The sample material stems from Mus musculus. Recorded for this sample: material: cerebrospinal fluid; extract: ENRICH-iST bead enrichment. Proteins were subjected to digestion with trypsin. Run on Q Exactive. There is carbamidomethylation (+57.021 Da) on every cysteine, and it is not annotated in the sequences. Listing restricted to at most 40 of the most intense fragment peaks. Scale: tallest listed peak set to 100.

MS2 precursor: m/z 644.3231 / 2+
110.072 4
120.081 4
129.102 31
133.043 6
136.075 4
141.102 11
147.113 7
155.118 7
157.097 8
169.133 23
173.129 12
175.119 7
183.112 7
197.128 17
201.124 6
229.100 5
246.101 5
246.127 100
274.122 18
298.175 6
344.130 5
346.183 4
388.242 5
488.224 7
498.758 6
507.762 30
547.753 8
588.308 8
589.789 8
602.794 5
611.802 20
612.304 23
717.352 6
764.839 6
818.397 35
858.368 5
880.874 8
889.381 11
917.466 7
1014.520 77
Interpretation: CLPVTELENGR
Certainty: 0.99
Modifications: only the fixed ones
Formula: C53H90N16O19S
Precursor error: +2.1 ppm
Share of listed intensity explained: 65%
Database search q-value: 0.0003
Peak labels:
- a1, 133.043
- internal PV-CO, 169.133
- internal VT-CO, 173.129
- y1, 175.119
- internal VT-H2O, 183.112
- internal PV, 197.128
- internal VT, 201.124
- a2, 246.127
- b2, 274.122
- internal PVT, 298.175
- y3, 346.183
- y9-H2O++, 498.758
- y9++, 507.762
- y5, 588.308
- y6, 717.352
- y7, 818.397
- y8, 917.466
- y9, 1014.520